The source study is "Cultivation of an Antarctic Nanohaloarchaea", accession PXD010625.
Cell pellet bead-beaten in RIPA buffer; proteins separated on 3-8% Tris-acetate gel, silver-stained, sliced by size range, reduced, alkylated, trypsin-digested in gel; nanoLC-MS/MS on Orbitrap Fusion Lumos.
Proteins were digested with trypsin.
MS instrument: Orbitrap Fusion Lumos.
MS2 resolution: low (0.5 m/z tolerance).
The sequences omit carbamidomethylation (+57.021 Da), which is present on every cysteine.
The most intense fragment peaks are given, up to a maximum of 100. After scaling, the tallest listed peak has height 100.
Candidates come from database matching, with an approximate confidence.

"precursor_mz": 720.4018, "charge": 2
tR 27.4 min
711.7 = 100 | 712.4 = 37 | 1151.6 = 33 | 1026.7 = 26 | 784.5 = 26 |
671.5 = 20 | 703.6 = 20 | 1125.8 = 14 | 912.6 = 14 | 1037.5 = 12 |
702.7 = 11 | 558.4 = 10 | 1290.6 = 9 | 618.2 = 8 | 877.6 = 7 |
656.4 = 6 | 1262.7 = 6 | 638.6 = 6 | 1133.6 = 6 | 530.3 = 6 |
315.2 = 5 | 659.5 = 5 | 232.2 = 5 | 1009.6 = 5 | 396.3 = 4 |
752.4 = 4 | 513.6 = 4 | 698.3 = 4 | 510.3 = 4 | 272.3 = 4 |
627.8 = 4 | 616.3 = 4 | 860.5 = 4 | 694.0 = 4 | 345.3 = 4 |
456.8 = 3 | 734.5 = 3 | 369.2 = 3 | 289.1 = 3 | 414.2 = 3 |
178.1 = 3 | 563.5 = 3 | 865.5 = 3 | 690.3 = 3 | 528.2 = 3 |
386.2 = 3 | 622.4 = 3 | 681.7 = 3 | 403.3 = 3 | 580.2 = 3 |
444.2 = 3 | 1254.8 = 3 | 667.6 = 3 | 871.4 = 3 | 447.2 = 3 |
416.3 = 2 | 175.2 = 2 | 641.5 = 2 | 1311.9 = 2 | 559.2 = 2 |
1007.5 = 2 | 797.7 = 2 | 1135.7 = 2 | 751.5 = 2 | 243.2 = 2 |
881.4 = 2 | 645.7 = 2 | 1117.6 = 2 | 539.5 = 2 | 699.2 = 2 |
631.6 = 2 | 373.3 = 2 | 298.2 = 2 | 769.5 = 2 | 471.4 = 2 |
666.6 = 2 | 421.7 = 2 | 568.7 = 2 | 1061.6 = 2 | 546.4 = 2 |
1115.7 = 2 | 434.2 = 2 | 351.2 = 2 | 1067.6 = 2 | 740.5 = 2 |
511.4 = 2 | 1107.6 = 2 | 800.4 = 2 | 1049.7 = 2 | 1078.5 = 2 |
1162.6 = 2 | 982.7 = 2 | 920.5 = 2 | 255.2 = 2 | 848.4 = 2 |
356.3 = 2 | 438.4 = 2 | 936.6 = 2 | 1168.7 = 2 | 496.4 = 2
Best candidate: QGEVNKLINATPR [high]
Bonds covered: 12 of 12; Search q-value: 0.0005; Residues whose order the peaks leave open: none
Interpreted peaks: 175.2 is y1 | 272.3 is y2 | 373.3 is y3 | 444.2 is y4 | 558.4 is y5 | 671.5 is y6 | 784.5 is y7 | 912.6 is y8 | 456.8 is y8²⁺ | 1026.7 is y9 | 1125.8 is y10 | 563.5 is y10²⁺ | 1254.8 is y11 | 1311.9 is y12 | 315.2 is b3 | 414.2 is b4 | 656.4 is b6 | 769.5 is b7 | 1067.6 is b10 | 1168.7 is b11 | 1009.6 is y9-NH3 | 396.3 is b4-H2O | 510.3 is b5-H2O | 751.5 is b7-H2O | 752.4 is b7-NH3 | 865.5 is b8-NH3 | 711.7 is precursor-H2O²⁺ | 559.2 is y5 isotope